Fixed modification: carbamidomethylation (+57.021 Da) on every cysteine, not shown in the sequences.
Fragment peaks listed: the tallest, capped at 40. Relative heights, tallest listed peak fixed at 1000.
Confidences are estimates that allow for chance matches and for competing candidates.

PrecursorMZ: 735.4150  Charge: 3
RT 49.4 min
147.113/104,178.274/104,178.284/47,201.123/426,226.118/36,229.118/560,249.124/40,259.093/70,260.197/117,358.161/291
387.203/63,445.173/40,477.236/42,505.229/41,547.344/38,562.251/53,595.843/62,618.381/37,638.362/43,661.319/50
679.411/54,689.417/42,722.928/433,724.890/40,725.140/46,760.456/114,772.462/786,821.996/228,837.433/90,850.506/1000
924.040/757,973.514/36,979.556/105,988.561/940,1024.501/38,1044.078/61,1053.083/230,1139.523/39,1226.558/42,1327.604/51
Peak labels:
147.113 → y1
260.197 → y2
547.344 → y5
618.381 → y6
689.417 → y7
760.456 → y8
679.411 → y13++
722.928 → y14++
772.462 → y15++
821.996 → y16++
850.506 → y17++
924.040 → y18++
988.561 → y19++
1053.083 → y20++
229.118 → b2
358.161 → b3
505.229 → b4
562.251 → b5
661.319 → b6
979.556 → y19-H2O++
1044.078 → y20-H2O++
201.123 → a2
477.236 → a4
259.093 → int EE
Potential peptides:
1. VEEFGVVSNTRLIAAATSVLK [firm, 99%]
Mods: none
Precursor mass error: +0.9 ppm
Matched intensity: 89%
Backbone bonds with an ion: 14 of 20
From protein: Cyclin-C (CCNC, P24863)
Location: 97-117
Protein's organism: Homo sapiens
Stretches of unproven order: N9-I13, T17-V19

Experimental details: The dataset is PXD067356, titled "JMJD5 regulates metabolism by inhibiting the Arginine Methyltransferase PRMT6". The study's record names Homo sapiens and Mus musculus. Conditions of this sample: genotype: JMJD5 catalytically dead mutant. The protease used was trypsin. For these measurements the instrument was Orbitrap Fusion Lumos and fragmentation was done by HCD.